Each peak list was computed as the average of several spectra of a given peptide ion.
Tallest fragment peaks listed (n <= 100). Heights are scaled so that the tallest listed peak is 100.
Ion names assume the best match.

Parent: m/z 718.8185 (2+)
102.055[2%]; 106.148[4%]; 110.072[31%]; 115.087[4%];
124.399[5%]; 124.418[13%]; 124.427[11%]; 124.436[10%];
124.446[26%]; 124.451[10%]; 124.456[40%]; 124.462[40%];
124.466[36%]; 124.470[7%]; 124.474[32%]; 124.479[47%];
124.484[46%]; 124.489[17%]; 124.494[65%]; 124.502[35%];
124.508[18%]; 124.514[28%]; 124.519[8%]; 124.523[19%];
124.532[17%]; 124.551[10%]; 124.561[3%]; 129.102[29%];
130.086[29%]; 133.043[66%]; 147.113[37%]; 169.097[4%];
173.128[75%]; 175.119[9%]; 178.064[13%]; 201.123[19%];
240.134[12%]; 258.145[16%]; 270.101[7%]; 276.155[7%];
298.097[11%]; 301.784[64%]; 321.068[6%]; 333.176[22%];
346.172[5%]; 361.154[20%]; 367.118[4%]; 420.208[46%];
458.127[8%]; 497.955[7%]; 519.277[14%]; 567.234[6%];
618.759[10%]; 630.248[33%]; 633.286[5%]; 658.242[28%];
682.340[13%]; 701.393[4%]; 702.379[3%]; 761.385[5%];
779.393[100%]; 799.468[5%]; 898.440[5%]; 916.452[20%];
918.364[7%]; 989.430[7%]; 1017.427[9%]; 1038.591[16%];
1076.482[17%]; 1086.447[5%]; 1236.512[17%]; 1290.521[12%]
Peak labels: y1 = 147.11, y2 = 276.16, y3 = 333.18, y4 = 420.21, y5 = 519.28, y6 = 682.34, y7 = 779.39, y8 = 916.45, y9 = 1076.48, y10 = 1236.51, y10²⁺ = 618.76, b2 = 201.12, b3 = 361.15, b5 = 658.24, b7 = 918.36, b8 = 1017.43, b11 = 1290.52, y1-H2O = 129.10, y1-NH3 = 130.09, y2-H2O = 258.15, y7-H2O = 761.39, y8-H2O = 898.44, b9-H2O = 1086.45, a2 = 173.13, a5 = 630.25, a8 = 989.43, internal-C(cam)C(cam)H = 458.13, internal-PYVSGE = 633.29, imm(E) = 102.06, imm(H) = 110.07, imm(C(cam)) = 133.04
Call: SLC(cam)C(cam)HPYVSGEK (99%)
Mods: carbamidomethylation on C3 and carbamidomethylation on C4
Explained intensity: 49%
Cleavages seen: 10 of 11
Taxon: Escherichia coli
Order not shown by the fragments: S1-L2

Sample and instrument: The sample was sourced from Escherichia coli. Fragmented using HCD.